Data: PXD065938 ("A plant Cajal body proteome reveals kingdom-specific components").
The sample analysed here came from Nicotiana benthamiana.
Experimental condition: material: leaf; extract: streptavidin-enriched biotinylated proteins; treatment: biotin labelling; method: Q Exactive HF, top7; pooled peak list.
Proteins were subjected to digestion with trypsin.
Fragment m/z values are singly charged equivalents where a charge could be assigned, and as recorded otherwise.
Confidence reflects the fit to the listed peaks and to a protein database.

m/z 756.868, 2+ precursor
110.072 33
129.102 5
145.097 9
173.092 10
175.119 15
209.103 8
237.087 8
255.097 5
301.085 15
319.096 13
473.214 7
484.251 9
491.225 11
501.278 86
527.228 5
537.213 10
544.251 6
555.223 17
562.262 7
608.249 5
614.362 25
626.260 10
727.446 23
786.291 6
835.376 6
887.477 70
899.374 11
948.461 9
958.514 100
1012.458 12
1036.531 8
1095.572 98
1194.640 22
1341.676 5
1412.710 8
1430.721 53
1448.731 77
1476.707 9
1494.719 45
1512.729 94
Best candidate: [Acetyl]-EM[Oxidation]VHAC[Carbamidomethyl]LLPGATR
How sure: 0.70
Could also be: something unlisted (0.30)
Observed mass: 1511.721 Da
Fragment assignments:
958.51 y9
1095.57 y10
1512.73 precursor
501.28 y5
887.48 y8
110.07 imm. H
614.36 y6
727.45 y7
1194.64 y11
555.22 b4
301.09 b2-H2O
175.12 y1
319.10 b2
1012.46 b8
491.23 b4-CH4SO
899.37 b7
173.09 int(AT)
537.21 b4-H2O
626.26 b5
145.10 int(AT-CO)
948.46 b8-CH4SO
484.25 y5-NH3
209.10 int(HA)
562.26 b5-CH4SO
835.38 b7-CH4SO
786.29 b6
255.10 b2-CH4SO
527.23 a4
1341.68 y12
608.25 b5-H2O